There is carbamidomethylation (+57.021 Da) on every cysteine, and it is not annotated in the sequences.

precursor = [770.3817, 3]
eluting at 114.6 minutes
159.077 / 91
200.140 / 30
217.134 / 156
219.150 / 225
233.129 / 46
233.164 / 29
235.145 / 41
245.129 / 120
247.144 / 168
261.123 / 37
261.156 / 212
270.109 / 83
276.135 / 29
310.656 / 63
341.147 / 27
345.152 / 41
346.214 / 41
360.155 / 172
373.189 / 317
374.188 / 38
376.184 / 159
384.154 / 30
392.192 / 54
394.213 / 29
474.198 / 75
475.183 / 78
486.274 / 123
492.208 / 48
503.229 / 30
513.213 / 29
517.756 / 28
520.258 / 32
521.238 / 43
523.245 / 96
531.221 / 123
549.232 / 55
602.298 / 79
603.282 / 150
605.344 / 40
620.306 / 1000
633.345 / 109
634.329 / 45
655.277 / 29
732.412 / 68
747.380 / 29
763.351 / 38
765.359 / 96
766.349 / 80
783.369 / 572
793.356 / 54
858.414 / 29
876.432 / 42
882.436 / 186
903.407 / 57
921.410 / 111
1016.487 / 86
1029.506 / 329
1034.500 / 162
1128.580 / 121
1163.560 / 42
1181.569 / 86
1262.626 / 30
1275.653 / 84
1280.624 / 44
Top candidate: GTEGGFPFQLFVFVYPFDNK
Probability: 98%
Modified residues: none
Elemental formula: C114H153N23O29
Theoretical neutral mass: 2308.1205 Da
Precursor mass error: +1.2 ppm
Observed mass: 2308.123 Da
Stretches of unproven order: G1-T2, E3-F6, P7-F8, N19-K20
Labelled peaks:
159.077 / 91 <b2>
200.140 / 30 <?>
217.134 / 156 <internal FP-CO>
219.150 / 225 <internal FV-CO>
233.129 / 46 <internal YP-CO>
233.164 / 29 <?>
235.145 / 41 <?>
245.129 / 120 <internal FP>
247.144 / 168 <internal FV>
261.123 / 37 <internal YP>
261.156 / 212 <y2>
270.109 / 83 <b3-H2O>
276.135 / 29 <internal FQ>
310.656 / 63 <y5²⁺>
341.147 / 27 <?>
345.152 / 41 <?>
346.214 / 41 <internal VFV>
360.155 / 172 <internal PFD>
373.189 / 317 <internal PFQ>
374.188 / 38 <?>
376.184 / 159 <y3>
384.154 / 30 <b5-H2O>
392.192 / 54 <y6²⁺>
394.213 / 29 <internal FVF>
474.198 / 75 <internal PFDN>
475.183 / 78 <?>
486.274 / 123 <internal PFQL>
492.208 / 48 <?>
503.229 / 30 <?>
513.213 / 29 <?>
517.756 / 28 <?>
520.258 / 32 <internal FPFQ>
521.238 / 43 <a6>
523.245 / 96 <y4>
531.221 / 123 <b6-H2O>
549.232 / 55 <b6>
602.298 / 79 <y5-H2O>
603.282 / 150 <y5-NH3>
605.344 / 40 <?>
620.306 / 1000 <y5>
633.345 / 109 <internal PFQLF>
634.329 / 45 <?>
655.277 / 29 <?>
732.412 / 68 <internal PFQLFV>
747.380 / 29 <?>
763.351 / 38 <?>
765.359 / 96 <y6-H2O>
766.349 / 80 <y6-NH3>
783.369 / 572 <y6>
793.356 / 54 <b8>
858.414 / 29 <?>
876.432 / 42 <?>
882.436 / 186 <y7>
903.407 / 57 <b9-H2O>
921.410 / 111 <b9>
1016.487 / 86 <b10-H2O>
1029.506 / 329 <y8>
1034.500 / 162 <b10>
1128.580 / 121 <y9>
1163.560 / 42 <b11-H2O>
1181.569 / 86 <b11>
1262.626 / 30 <b12-H2O>
1275.653 / 84 <y10>
1280.624 / 44 <b12>

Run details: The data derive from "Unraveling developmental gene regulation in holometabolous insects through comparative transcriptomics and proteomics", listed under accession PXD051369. In terms of species, the sample is from Bombyx mori. Sample conditions: material: whole animal; time: pupa, day 3 post-pupation; stage: pupa. Peptides were generated by digestion with trypsin. Data were collected with HCD fragmentation on Orbitrap Exploris 480.